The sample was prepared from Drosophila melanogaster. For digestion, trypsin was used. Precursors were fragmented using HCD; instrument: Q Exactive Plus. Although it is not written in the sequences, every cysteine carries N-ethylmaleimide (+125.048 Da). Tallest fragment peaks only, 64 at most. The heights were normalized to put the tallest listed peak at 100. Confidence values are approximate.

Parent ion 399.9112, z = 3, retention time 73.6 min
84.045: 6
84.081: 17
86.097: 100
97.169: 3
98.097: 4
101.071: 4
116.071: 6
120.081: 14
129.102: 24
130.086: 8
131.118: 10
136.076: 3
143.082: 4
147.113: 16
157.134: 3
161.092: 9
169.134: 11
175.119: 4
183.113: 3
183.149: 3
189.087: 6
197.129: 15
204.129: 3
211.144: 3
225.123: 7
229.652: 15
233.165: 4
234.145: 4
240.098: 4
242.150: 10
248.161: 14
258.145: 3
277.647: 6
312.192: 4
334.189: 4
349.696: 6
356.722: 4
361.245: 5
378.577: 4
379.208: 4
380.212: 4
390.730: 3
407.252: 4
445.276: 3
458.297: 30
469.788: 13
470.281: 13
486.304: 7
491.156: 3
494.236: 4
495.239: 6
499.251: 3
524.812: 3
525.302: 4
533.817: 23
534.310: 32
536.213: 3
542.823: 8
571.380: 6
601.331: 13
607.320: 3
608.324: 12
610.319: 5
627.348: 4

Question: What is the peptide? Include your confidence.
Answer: LQQEKLPLTK
ID confidence: 0.99

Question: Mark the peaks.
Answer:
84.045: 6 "E-H2O immonium"
84.081: 17 "K-NH3 immonium"
86.097: 100 "L/I immonium"
97.169: 3 "none"
98.097: 4 "none"
101.071: 4 "Q immonium"
116.071: 6 "y2-NH3 2+"
120.081: 14 "none"
129.102: 24 "y1-H2O"
130.086: 8 "y1-NH3"
131.118: 10 "none"
136.076: 3 "none"
143.082: 4 "none"
147.113: 16 "y1"
157.134: 3 "none"
161.092: 9 "none"
169.134: 11 "none"
175.119: 4 "none"
183.113: 3 "none"
183.149: 3 "internal LP-CO"
189.087: 6 "none"
197.129: 15 "none"
204.129: 3 "none"
211.144: 3 "internal LP"
225.123: 7 "b2-NH3"
229.652: 15 "y4 2+"
233.165: 4 "none"
234.145: 4 "none"
240.098: 4 "none"
242.150: 10 "b2"
248.161: 14 "y2"
258.145: 3 "internal EK"
277.647: 6 "none"
312.192: 4 "internal PLT"
334.189: 4 "none"
349.696: 6 "none"
356.722: 4 "none"
361.245: 5 "y3"
378.577: 4 "none"
379.208: 4 "none"
380.212: 4 "none"
390.730: 3 "none"
407.252: 4 "none"
445.276: 3 "none"
458.297: 30 "y4"
469.788: 13 "y8-H2O 2+"
470.281: 13 "y8-NH3 2+"
486.304: 7 "none"
491.156: 3 "none"
494.236: 4 "none"
495.239: 6 "none"
499.251: 3 "b4"
524.812: 3 "none"
525.302: 4 "none"
533.817: 23 "y9-H2O 2+"
534.310: 32 "y9-NH3 2+"
536.213: 3 "none"
542.823: 8 "y9 2+"
571.380: 6 "y5"
601.331: 13 "none"
607.320: 3 "none"
608.324: 12 "none"
610.319: 5 "b5-NH3"
627.348: 4 "b5"

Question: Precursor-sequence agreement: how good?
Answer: Taking 399.9116 as the calculated m/z, the error equals -0.9 ppm.

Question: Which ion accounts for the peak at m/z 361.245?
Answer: m/z 361.245 = y3; the last 3 residues (LTK), charge 1+.

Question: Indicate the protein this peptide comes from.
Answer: 205 kDa microtubule-associated protein (Map205, P23226), residues 76 to 85.

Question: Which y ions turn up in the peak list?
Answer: y1, y2, y3, y4, y5 and y9.